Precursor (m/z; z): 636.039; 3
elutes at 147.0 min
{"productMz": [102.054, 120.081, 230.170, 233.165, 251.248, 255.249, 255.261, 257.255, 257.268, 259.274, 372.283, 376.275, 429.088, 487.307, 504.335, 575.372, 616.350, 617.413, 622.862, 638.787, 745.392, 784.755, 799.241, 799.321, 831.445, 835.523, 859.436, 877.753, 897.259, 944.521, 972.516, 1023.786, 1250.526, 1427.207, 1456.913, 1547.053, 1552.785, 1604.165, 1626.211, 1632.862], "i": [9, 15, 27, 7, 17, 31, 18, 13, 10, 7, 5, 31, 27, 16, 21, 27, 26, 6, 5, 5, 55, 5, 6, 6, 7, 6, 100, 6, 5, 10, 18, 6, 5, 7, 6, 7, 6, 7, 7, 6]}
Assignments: 376.275 -> y_1 +K[TMT6plex], 504.335 -> y_2 +Q, 575.372 -> y_3 +A, 835.523 -> y_5 +FL, 487.307 -> b_3 +[TMT6plex]-GLS, 616.350 -> b_4 +E, 745.392 -> b_5 +E, 859.436 -> b_6 +N, 972.516 -> b_7 +L, 372.283 -> a_2, 831.445 -> a_6, 944.521 -> a_7, 102.054 -> imm. E, 120.081 -> imm. F, 230.170 -> whole tag
First choice: [TMT6plex]-GLSEENLVFLAQK[TMT6plex]
Reliability: near certain, 99%
Lower-ranked matches: -
Modifications: a TMT 6/10/11-plex tag on the N-terminus and a TMT 6/10/11-plex tag on K13
Monoisotopic mass: 1905.0977 Da
Explained intensity: 62%
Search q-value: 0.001
Precursor neutral mass: 1905.095 Da
Residues whose order the peaks leave open: G1-S3, F9-L10

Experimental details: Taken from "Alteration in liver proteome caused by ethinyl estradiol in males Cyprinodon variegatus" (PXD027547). Sample source (organism): Cyprinodon variegatus. The peptides come from proteins digested with trypsin. Source instrument: LTQ Orbitrap Elite.